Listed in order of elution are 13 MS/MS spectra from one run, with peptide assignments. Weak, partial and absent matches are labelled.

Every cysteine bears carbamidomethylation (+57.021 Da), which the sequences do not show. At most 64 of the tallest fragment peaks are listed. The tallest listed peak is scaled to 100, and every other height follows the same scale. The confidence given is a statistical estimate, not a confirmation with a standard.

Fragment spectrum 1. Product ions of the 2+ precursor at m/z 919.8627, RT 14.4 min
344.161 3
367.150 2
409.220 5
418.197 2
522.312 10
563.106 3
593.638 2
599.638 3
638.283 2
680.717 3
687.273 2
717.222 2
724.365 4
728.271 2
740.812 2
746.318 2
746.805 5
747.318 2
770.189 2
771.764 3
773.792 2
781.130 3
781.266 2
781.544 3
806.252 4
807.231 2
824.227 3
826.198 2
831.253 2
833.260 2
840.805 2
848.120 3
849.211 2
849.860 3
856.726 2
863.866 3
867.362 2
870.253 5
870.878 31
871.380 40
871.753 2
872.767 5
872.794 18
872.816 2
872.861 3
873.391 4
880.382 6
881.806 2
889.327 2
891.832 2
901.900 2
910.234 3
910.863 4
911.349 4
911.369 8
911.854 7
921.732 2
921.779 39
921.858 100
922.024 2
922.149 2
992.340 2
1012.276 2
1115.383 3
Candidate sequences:
#1 GSSDGRGS(ph)DSESDLPHR | very low, 25%
#2 GSSDGRGSDS(ph)ESDLPHR | very low, 20%
#3 GSSDGRGSDSES(ph)DLPHR | very low, 10%
The peaks do not settle the modification site.
Neutral mass: 1837.711 Da
Annotation for the first candidate: 871.380 precursor-H3PO4(2+)+i | 870.878 precursor-H3PO4(2+) | 522.312 y4 | 911.854 precursor-NH3(2+)+i | 746.805 y13(2+) | 911.349 precursor-NH3(2+) | 910.863 precursor-H2O(2+) | 724.365 y6 | 1115.383 b11

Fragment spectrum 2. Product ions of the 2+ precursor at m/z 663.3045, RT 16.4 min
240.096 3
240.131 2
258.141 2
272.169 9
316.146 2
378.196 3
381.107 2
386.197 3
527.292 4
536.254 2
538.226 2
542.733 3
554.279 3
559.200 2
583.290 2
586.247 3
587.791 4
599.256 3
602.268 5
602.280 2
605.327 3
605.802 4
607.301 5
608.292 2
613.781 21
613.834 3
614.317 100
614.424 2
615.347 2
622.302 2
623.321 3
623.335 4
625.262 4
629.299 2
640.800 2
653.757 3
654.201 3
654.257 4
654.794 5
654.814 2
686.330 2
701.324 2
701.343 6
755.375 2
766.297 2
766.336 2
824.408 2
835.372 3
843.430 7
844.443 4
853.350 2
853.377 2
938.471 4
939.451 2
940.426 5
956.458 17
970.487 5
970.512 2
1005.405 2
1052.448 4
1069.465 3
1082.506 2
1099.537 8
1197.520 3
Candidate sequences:
#1 KEQSEVSVS(ph)PR | high, 90%
#2 KEQSEVS(ph)VSPR | very low, 5%
The peaks do not settle the modification site.
Error: -6.0 ppm | Share of listed intensity explained: 58% | Taxon: Homo sapiens | Neutral mass: 1324.594 Da | Order not shown by the fragments: V8-S9, P10-R11
Annotation for the first candidate: 614.317 precursor-H3PO4(2+) | 956.458 b9-H3PO4 | 272.169 y2 | 1099.537 y10-H3PO4 | 701.343 b6 | 654.794 precursor-NH3(2+) | 970.487 y9-H3PO4 | 940.426 y8 | 625.262 y5 | 527.292 y5-H3PO4 | 386.197 b3 | 378.196 y7-H3PO4(2+) | 835.372 y7-H2O | 1197.520 y10 | 599.256 y10(2+) | 258.141 b2 | 538.226 y4 | 853.377 y7 | 316.146 int SEV | 602.280 b5 | 240.131 b2-H2O

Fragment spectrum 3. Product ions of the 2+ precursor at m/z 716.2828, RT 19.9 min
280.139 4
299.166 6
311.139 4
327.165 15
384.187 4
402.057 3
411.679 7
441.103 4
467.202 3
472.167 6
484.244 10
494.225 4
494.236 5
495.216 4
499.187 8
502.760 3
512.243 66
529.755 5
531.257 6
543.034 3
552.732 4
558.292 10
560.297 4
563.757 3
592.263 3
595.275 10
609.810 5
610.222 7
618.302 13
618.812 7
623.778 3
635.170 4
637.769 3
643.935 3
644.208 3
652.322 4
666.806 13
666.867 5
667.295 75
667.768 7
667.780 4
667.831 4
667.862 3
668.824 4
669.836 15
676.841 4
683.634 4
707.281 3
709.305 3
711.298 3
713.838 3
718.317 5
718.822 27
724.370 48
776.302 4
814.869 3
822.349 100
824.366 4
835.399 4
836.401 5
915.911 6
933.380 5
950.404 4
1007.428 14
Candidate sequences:
#1 SGS(ph)LGQPS(ph)PSAQR | high, 90%
Error: -5.7 ppm | Share of listed intensity explained: 60% | Taxon: Homo sapiens | Neutral mass: 1430.551 Da | Order not shown by the fragments: S1-L4, P9-R13
Annotation: 822.349 y7 | 667.295 precursor-H3PO4(2+) | 512.243 b6-H3PO4 | 724.370 y7-H3PO4 | 327.165 b4-H3PO4 | 1007.428 y9 | 558.292 y5 | 595.275 y11-H3PO4(2+) | 610.222 b6 | 411.679 y7(2+) | 933.380 y8-NH3 | 776.302 b8-H3PO4 | 384.187 b5-H3PO4 | 950.404 y8 | 495.216 y9-H2O(2+) | 467.202 y8-NH3(2+) | 623.778 y12-H3PO4(2+) | 707.281 b7

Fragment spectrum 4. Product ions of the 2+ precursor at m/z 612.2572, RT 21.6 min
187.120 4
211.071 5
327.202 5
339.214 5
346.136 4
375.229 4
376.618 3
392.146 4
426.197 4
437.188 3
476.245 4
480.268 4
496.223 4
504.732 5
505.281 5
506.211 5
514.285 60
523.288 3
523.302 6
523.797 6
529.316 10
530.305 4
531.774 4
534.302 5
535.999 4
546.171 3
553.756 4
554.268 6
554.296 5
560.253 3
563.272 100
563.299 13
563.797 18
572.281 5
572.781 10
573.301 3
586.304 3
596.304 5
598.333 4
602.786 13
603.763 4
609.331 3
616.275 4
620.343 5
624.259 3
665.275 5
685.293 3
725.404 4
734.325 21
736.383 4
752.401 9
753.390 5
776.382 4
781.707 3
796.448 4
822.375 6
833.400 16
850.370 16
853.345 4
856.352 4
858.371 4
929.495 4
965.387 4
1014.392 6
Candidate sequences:
#1 RIS(ph)S(ph)ASSLSR | moderate, 75%
#2 RIS(ph)SASS(ph)LSR | very low, 5%
The peaks do not settle the modification site.
Taxon: Homo sapiens | Neutral mass: 1222.500 Da
Annotation for the first candidate: 563.272 precursor-H3PO4(2+) | 339.214 b3-H3PO4 | 506.211 b4-H3PO4 | 620.343 y6 | 375.229 y3 | 856.352 y8-H3PO4 | 437.188 b3

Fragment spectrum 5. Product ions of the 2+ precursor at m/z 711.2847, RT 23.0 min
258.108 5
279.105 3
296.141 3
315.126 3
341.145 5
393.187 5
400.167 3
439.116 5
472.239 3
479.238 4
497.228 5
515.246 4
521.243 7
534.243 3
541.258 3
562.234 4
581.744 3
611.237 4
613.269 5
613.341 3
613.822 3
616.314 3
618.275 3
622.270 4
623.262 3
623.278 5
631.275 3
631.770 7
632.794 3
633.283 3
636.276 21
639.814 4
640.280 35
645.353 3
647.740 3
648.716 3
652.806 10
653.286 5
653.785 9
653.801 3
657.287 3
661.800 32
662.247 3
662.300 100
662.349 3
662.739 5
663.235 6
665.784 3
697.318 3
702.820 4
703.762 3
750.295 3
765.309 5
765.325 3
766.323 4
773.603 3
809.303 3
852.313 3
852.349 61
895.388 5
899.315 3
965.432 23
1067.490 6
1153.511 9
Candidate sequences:
#1 TS(ph)STLSEDQMSR | moderate, 70%
#2 T(ph)SSTLSEDQMSR | very low, 25%
The peaks do not settle the modification site.
Taxon: Homo sapiens | Neutral mass: 1420.555 Da
Annotation for the first candidate: 662.300 precursor-H3PO4(2+) | 852.349 y7 | 965.432 y8 | 636.276 y5 | 1153.511 y10 | 521.243 y4 | 258.108 b3-H3PO4 | 393.187 y3 | 439.116 b4-H2O | 765.325 y6 | 472.239 b5-H3PO4

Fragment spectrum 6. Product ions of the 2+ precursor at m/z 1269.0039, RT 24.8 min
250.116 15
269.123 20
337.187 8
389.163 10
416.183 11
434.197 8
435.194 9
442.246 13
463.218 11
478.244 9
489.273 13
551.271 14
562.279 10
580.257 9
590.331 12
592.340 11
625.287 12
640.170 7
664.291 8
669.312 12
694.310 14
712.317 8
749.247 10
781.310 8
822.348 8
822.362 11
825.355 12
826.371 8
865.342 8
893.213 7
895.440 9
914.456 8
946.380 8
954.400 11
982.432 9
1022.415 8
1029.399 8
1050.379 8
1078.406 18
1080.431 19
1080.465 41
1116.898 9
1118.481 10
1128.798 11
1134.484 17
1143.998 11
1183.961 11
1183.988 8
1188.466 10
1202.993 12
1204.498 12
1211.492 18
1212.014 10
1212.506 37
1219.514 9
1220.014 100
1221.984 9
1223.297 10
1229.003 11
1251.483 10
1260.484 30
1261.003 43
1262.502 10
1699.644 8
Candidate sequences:
#1 NGPLNESQEDEEDSEHGT(ph)SLNR | low, 55%
#2 NGPLNESQEDEEDS(ph)EHGTSLNR | very low, 30%
The peaks do not settle the modification site.
Taxon: Homo sapiens | Neutral mass: 2535.993 Da
Annotation for the first candidate: 1220.014 precursor-H3PO4(2+) | 1260.484 precursor-NH3(2+) | 269.123 b3 | 1080.431 y9 | 1078.406 y18(2+) | 1134.484 y20-H3PO4(2+) | 694.310 b7-H2O | 489.273 y4 | 669.312 int PLNESQ | 625.287 b6 | 822.362 b8-H2O | 478.244 b5-H2O | 895.440 y8-H3PO4 | 712.317 b7 | 1029.399 y18-H3PO4(2+)

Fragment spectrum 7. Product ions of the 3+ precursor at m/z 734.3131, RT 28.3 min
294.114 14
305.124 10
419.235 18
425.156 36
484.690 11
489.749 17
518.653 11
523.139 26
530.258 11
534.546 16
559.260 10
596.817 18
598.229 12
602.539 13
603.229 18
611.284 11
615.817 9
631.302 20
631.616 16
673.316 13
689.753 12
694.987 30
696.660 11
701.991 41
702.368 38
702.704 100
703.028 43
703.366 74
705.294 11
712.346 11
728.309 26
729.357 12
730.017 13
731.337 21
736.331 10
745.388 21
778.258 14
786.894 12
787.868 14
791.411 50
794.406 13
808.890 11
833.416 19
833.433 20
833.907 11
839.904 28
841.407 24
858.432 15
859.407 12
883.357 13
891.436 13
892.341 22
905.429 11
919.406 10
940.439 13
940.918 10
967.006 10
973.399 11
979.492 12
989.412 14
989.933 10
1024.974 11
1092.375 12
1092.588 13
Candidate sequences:
#1 S(ph)HSMPSAACTISTPHHPFR | moderate, 80%
#2 SHS(ph)MPSAACTISTPHHPFR | very low, 10%
The peaks do not settle the modification site.
Taxon: Homo sapiens | Neutral mass: 2199.917 Da
Annotation for the first candidate: 425.156 b8(2+) | 839.904 y15(2+) | 523.139 b4 | 728.309 precursor-H2O(3+) | 596.817 y10(2+) | 419.235 y3 | 603.229 b11-H2O(2+) | 489.749 y8(2+) | 778.258 b7 | 294.114 b3-H3PO4 | 940.439 y17-NH3(2+) | 1092.375 b10-H2O | 712.346 y12(2+) | 905.429 y16(2+) | 305.124 b6-H3PO4(2+)

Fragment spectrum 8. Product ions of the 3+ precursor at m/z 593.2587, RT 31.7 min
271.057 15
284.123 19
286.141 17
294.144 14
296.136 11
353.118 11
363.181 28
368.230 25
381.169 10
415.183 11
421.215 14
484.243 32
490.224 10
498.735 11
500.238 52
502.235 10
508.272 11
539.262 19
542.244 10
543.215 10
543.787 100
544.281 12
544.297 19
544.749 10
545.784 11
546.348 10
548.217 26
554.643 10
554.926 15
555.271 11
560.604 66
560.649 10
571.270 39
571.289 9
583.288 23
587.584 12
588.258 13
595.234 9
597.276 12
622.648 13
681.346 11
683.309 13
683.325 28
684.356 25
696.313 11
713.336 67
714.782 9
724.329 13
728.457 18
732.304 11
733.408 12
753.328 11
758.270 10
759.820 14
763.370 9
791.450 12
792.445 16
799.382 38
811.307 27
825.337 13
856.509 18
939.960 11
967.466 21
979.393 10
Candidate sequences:
#1 KWSNS(ph)QPADLAHMGR | low, 50%
#2 KWS(ph)NSQPADLAHMGR | low, 45%
The peaks do not settle the modification site.
Taxon: Homo sapiens | Neutral mass: 1776.754 Da
Annotation for the first candidate: 713.336 b6-H3PO4 | 560.604 precursor-H3PO4(3+) | 500.238 y4 | 571.270 y5 | 799.382 y7 | 484.243 y9(2+) | 363.181 y3 | 683.325 y13-H3PO4(2+) | 811.307 b6 | 684.356 y6 | 967.466 y9 | 539.262 y10-H2O(2+) | 284.123 int PAD | 286.141 y5(2+) | 825.337 y14(2+) | 587.584 precursor-NH3(3+) | 555.271 b10-H3PO4(2+) | 498.735 b9-H3PO4(2+) | 732.304 y13(2+) | 979.393 b8

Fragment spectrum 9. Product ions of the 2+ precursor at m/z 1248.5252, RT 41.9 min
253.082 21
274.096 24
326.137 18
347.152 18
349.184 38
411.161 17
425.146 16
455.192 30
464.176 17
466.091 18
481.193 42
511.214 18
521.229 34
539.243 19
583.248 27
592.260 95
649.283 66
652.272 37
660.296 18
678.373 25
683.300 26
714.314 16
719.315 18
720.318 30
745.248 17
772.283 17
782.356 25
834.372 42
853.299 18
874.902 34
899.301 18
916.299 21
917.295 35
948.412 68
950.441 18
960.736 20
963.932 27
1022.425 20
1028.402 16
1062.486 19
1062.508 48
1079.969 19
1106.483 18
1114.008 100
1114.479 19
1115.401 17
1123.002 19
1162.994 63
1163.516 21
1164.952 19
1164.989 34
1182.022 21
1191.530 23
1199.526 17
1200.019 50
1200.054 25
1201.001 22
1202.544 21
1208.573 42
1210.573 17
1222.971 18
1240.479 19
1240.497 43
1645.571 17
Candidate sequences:
#1 GNPGEQS(ph)PSPEQFINNAGAGDSSR | moderate, 70%
#2 GNPGEQSPS(ph)PEQFINNAGAGDSSR | very low, 30%
The peaks do not settle the modification site.
Taxon: Homo sapiens | Neutral mass: 2495.036 Da
Annotation for the first candidate: 1114.008 y22-H3PO4(2+) | 592.260 y6 | 948.412 y10 | 649.283 y7 | 1162.994 y22(2+) | 834.372 y9 | 1208.573 y12 | 349.184 y3 | 652.272 b7-H3PO4 | 917.295 b9-NH3 | 521.229 y5 | 455.192 b5 | 720.318 y8 | 583.248 b6 | 1191.530 y12-NH3 | 1114.479 y21(2+) | 539.243 int PSPEQ | 660.296 y13-NH3(2+) | 1199.526 precursor-H3PO4(2+)

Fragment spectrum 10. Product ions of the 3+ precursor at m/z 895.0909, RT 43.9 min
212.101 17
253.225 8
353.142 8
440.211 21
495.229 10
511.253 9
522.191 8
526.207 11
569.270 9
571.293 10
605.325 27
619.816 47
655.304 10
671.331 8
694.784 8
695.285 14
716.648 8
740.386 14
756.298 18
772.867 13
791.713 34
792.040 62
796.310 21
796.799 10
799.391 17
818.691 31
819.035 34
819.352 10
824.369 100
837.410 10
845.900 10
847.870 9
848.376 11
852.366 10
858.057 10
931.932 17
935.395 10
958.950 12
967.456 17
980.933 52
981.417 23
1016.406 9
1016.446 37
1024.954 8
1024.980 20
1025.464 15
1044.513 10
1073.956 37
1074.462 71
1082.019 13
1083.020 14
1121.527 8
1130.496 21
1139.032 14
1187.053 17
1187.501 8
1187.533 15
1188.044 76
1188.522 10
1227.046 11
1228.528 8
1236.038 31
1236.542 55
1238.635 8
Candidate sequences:
#1 IVPNIDAGSIISDTERS(ph)DDGKESGK | low, 50%
#2 IVPNIDAGSIISDT(ph)ERSDDGKESGK | very low, 20%
#3 IVPNIDAGSIIS(ph)DTERSDDGKESGK | very low, 10%
The peaks do not settle the modification site.
Taxon: Homo sapiens | Neutral mass: 2682.251 Da
Annotation for the first candidate: 824.369 y23(3+) | 1188.044 b22-H2O(2+) | 1074.462 y20(2+)+i | 1236.542 y23(2+)+i | 980.933 y18(2+) | 1073.956 y20(2+) | 1016.446 y19(2+) | 1236.038 y23(2+) | 605.325 y6 | 440.211 int PNID | 1130.496 y21(2+) | 1024.980 y20-H3PO4(2+) | 931.932 y18-H3PO4(2+) | 1187.053 y23-H3PO4(2+) | 967.456 y19-H3PO4(2+) | 1187.533 y22(2+) | 1227.046 y23-H2O(2+) | 1188.522 b22-NH3(2+) | 852.366 y15(2+) | 511.253 int PNIDA | 694.784 y12(2+)

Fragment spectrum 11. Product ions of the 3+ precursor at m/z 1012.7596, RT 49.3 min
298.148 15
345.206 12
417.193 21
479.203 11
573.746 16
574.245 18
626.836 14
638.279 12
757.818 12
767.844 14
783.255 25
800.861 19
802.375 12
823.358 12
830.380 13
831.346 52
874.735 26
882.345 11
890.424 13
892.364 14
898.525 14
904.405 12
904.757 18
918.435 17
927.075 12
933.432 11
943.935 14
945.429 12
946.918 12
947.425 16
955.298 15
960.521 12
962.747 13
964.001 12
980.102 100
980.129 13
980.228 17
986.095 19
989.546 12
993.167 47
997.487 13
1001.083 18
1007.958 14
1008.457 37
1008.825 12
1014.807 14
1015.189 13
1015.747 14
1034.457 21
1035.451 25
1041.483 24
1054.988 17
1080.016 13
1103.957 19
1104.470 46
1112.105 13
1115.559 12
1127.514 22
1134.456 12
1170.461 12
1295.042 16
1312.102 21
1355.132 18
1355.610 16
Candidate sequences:
#1 KEDGS(ph)ADGDPVQIDFIDSHVPGEDEER | low, 60%
Neutral mass: 3035.257 Da
Annotation: 980.102 precursor-H3PO4(3+) | 831.346 y7 | 783.255 b7 | 1041.483 y18(2+) | 1127.514 y20(2+) | 1295.042 y23-H2O(2+) | 955.298 b9

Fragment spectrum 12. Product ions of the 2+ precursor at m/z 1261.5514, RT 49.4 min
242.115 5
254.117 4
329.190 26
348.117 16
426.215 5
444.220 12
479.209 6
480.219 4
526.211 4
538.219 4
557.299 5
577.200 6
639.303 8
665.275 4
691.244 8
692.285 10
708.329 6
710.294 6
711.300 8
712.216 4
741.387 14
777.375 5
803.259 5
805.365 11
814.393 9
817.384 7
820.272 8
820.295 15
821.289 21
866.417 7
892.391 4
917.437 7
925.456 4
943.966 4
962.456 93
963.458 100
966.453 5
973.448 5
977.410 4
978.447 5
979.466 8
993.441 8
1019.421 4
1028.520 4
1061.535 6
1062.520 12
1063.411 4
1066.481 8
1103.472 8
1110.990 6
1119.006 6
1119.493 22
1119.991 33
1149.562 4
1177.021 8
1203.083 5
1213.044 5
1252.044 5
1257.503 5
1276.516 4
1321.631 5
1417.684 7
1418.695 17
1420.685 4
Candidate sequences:
#1 DSYLSGSLSSGSLSGSES(ph)PSLDPGR | moderate, 65%
#2 DSYLSGSLSSGSLSGS(ph)ESPSLDPGR | very low, 10%
#3 DSYLSGSLSSGSLS(ph)GSESPSLDPGR | very low, 5%
The peaks do not settle the modification site.
Neutral mass: 2521.088 Da
Annotation for the first candidate: 329.190 y3 | 348.117 b3-H2O | 741.387 y7 | 444.220 y4 | 805.365 b8-H2O | 692.285 b7-H2O | 710.294 b7 | 479.209 b4 | 973.448 y21-H3PO4(2+) | 557.299 y5 | 892.391 b9-H2O

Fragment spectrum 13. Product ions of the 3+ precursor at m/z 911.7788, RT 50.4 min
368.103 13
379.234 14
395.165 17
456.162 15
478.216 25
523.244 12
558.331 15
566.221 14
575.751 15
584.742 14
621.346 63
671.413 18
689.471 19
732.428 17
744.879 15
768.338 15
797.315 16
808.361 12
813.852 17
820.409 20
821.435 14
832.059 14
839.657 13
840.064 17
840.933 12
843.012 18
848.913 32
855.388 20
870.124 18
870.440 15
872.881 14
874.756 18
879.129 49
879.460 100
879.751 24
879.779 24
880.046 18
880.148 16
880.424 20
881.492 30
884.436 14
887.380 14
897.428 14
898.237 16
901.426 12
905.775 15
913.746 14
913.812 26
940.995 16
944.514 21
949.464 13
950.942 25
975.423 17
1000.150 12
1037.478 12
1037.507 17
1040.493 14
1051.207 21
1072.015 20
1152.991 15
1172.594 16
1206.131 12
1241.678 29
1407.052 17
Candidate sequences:
#1 RS(ph)LELSSLAGPGEDPLSADSLGKPTR | low, 45%
#2 RSLELS(ph)SLAGPGEDPLSADSLGKPTR | very low, 25%
#3 RSLELSS(ph)LAGPGEDPLSADSLGKPTR | very low, 15%
The peaks do not settle the modification site.
Taxon: Homo sapiens | Neutral mass: 2732.315 Da
Annotation for the first candidate: 879.460 precursor-H3PO4(3+)+i | 621.346 y12(2+) | 879.129 precursor-H3PO4(3+) | 848.913 y17(2+) | 1241.678 y12 | 944.514 y9 | 820.409 y16(2+) | 671.413 y6 | 1037.507 b9 | 940.995 y19(2+) | 905.775 precursor-H2O(3+) | 558.331 y5 | 566.221 b4 | 884.436 y18(2+)

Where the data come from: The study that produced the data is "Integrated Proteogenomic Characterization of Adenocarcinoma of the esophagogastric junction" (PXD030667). This sample is of Homo sapiens origin. Peptides were generated by digestion with trypsin. Spectrometer: autoflex.